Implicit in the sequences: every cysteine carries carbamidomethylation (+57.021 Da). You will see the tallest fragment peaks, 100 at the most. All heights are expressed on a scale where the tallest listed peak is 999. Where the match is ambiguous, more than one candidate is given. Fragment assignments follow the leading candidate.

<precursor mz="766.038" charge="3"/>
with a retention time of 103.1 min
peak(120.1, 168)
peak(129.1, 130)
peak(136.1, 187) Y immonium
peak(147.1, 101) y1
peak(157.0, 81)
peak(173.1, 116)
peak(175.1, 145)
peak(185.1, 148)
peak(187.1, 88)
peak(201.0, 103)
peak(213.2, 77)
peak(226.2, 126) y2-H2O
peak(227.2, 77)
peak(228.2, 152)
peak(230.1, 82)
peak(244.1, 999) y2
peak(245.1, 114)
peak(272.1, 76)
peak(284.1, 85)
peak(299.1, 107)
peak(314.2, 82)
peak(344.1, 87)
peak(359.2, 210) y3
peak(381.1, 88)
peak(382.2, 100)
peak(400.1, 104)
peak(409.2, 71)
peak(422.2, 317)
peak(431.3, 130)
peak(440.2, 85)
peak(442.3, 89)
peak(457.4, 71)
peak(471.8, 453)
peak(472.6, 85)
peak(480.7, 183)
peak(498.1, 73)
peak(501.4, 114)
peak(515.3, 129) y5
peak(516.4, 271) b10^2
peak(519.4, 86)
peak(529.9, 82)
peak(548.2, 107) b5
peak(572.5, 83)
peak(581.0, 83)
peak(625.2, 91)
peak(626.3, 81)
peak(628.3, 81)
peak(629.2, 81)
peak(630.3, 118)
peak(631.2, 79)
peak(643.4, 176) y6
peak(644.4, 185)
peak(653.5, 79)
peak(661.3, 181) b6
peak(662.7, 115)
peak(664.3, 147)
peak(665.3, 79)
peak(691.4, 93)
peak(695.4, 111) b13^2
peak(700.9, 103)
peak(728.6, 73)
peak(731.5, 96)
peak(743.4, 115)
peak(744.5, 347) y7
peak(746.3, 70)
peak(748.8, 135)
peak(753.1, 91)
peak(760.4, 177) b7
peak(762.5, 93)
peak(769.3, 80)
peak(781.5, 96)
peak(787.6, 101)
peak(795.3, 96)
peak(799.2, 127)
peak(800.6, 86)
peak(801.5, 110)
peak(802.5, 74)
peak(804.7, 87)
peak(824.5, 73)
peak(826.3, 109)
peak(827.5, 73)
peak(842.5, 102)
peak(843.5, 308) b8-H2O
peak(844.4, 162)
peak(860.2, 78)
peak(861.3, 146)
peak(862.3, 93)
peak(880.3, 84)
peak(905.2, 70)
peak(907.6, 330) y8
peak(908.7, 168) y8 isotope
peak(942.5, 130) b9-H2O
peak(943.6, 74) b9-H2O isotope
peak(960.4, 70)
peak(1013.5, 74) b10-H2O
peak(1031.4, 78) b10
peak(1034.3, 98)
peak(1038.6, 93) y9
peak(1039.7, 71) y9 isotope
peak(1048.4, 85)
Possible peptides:
1. TGNCDLVTVALNMYTQGVDPK [0.99]
PTMs: only the fixed ones
Calculated mass: 2295.0875 Da
Protein match: 2-isopropylmalate synthase (leuA, A0A7Y7QSU8)
Measured neutral mass: 2295.092 Da

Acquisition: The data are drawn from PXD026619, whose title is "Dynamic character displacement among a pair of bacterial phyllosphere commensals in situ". The study's record names Rhizobium sp. Leaf68 and Sphingomonas sp. Leaf257. The peptides come from proteins digested with trypsin. The spectra come from Orbitrap Fusion, and fragmentation was by HCD. Low-resolution MS/MS; allow 0.5 m/z on fragment masses.